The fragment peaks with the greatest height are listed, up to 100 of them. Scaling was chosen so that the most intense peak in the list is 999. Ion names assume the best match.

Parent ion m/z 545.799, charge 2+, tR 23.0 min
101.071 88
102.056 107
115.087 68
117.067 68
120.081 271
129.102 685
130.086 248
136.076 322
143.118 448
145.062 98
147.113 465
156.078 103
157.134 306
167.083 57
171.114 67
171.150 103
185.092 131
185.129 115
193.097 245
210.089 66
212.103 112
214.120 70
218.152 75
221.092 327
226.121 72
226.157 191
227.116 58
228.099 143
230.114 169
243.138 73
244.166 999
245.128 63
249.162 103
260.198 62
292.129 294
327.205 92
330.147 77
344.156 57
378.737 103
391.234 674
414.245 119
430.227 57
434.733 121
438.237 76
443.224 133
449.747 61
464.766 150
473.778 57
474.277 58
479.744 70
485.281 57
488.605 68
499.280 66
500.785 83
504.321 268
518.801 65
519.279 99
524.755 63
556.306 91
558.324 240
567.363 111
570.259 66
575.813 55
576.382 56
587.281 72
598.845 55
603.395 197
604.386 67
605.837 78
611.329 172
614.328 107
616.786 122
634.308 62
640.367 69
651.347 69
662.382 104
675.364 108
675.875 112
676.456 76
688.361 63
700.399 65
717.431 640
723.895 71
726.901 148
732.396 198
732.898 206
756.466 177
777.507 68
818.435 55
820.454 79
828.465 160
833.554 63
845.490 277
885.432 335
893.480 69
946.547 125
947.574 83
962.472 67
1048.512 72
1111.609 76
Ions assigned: 147.113 y1 +K | 244.166 y2 +P | 391.234 y3 +F | 504.321 y4 +I | 603.395 y5 +V | 717.431 y6 +N | 845.490 y7 +Q | 946.547 y8 +T | 473.778 y8++ | 145.062 b2 +GS | 587.281 b6 | 129.102 y1-H2O | 130.086 y1-NH3 | 226.157 y2-H2O | 700.399 y6-NH3 | 828.465 y7-NH3 | 464.766 y8-H2O++ | 228.099 b3-H2O | 570.259 b6-NH3 | 117.067 a2 | 327.205 internal NVI | 344.156 internal TQN | 443.224 internal TQNV | 101.071 imm Q | 120.081 imm F | 474.277 y8++ M+1
Plausible peptides: {"GSTQNVIFPK": "99%"}
Calculated mass: 1089.5819 Da | Bonds covered: 8 of 9 | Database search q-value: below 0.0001 | Protein match: Putative phosphohistidine phosphatase, SixA (Celly_2566, F0RIN9) | Residues: 147-156 | Organism: Cellulophaga lytica | Neutral mass: 1089.583 Da

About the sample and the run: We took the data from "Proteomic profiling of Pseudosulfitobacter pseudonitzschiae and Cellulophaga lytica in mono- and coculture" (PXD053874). The study covers Cellulophaga lytica and Pseudosulfitobacter pseudonitzschiae. Sample details: material: cells from agar colonies; medium: RMAR agar (1.2% agar). Enzymatic digestion was performed using trypsin. Acquisition: HCD on Orbitrap Exploris 480.